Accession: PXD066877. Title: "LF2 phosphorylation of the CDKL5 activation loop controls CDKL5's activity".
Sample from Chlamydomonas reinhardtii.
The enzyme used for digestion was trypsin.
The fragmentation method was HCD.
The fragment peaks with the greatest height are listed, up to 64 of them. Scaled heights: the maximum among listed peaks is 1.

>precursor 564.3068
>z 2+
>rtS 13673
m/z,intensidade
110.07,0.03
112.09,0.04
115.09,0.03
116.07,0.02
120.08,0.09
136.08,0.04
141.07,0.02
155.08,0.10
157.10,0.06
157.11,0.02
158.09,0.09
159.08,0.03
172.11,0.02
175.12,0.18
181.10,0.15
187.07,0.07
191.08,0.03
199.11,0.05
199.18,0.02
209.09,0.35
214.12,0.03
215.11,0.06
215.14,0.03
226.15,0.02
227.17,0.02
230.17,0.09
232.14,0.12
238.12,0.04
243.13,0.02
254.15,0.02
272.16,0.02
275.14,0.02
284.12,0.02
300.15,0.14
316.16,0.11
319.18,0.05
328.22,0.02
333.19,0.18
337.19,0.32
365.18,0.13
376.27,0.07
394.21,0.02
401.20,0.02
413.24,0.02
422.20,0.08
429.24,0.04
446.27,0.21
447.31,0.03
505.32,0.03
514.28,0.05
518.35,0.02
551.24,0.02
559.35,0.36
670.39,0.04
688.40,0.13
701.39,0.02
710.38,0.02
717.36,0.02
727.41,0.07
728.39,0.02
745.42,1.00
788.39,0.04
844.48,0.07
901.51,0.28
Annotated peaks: 175.12 [y1]; 232.14 [y2]; 333.19 [y3]; 446.27 [y4]; 559.35 [y5]; 688.40 [y6]; 745.42 [y7]; 844.48 [y8]; 901.51 [y9]; 284.12 [b3]; 157.11 [y1-H2O]; 158.09 [y1-NH3]; 215.11 [y2-NH3]; 316.16 [y3-NH3]; 429.24 [y4-NH3]; 670.39 [y6-H2O]; 727.41 [y7-H2O]; 728.39 [y7-NH3]; 209.09 [b2-H2O]; 365.18 [b4-H2O]; 422.20 [b5-H2O]; 551.24 [b6-H2O]; 199.11 [a2]; 141.07 [internal-TG-H2O]; 155.08 [internal-PG]; 157.10 [internal-GV]; 159.08 [internal-TG]; 187.07 [internal-GE]; 199.18 [internal-LL-CO]; 214.12 [internal-GVG]; 215.14 [internal-LT]; 227.17 [internal-LL]; 243.13 [internal-EL]; 254.15 [internal-PGV]; 272.16 [internal-LTG]; 300.15 [internal-GEL]; 328.22 [internal-LLT]; 413.24 [internal-GELL]; 112.09 [imm R-NH3]
Peptide matches:
#1 EPGVGELLTGR (near certain, 99%)
Modified residues: none
Theoretical neutral mass: 1126.5982 Da
Error: +0.7 ppm
Backbone bonds with an ion: 9 of 10
Source protein: EFHB C-terminal EF-hand domain-containing protein (CHLRE_18g749947v5, A0A2K3CNK8)
Protein positions: 272-282
Species: Chlamydomonas reinhardtii